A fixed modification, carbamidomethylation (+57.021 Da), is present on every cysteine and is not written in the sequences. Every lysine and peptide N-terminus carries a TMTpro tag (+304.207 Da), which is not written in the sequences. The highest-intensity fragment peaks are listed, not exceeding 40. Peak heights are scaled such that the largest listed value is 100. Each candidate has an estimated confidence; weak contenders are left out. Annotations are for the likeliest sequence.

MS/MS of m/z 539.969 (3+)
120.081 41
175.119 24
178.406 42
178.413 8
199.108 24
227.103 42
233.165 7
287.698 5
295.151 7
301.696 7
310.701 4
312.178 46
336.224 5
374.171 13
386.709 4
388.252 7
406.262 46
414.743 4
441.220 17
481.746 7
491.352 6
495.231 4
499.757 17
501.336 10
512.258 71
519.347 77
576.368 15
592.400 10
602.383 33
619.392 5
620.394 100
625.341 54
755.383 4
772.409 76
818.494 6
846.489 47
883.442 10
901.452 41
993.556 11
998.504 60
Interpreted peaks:
  620.394 b_3
  519.347 b_2
  772.409 y_6
  512.258 y_4
  998.504 y_8
  625.341 y_5
  846.489 b_5
  406.262 b_1
  312.178 y_2
  227.103 internal-PE
  901.452 y_7
  120.081 imm(F)
  602.383 b_3-H2O
  199.108 internal-TP
  175.119 y_1
  441.220 y_3
  499.757 y_8 2+
  374.171 internal-PEF
  993.556 b_6
  883.442 y_7-H2O
  592.400 a_3
  501.336 b_2-H2O
  295.151 y_2-NH3
  818.494 a_5
  491.352 a_2
  495.231 y_4-NH3
  386.709 y_6 2+
  755.383 y_6-NH3
Peptide call: TLTPEFLAEHR - confident
PTMs: only the fixed ones; Formula: C67[13C]7H117N17[15N]2O21; Backbone bonds with an ion: 10 of 10; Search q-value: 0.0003; Protein match: Choline-phosphate cytidylyltransferase A (PCYT1A, P49585); Position in protein: 152-162; Species: Homo sapiens

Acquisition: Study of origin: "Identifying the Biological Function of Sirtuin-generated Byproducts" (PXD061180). The sample originates from Homo sapiens. Sample conditions: strain: HCT116; material: cell lysate; extract: soluble fraction after 48-58 °C heat gradient; multiplexed treatments: water control, O-acetyl-ADP-ribose, ADP-ribose, nicotinamide, NAD, AMP (1 mM each). Enzyme used for proteolysis: trypsin. Acquired on Orbitrap Fusion Lumos with HCD.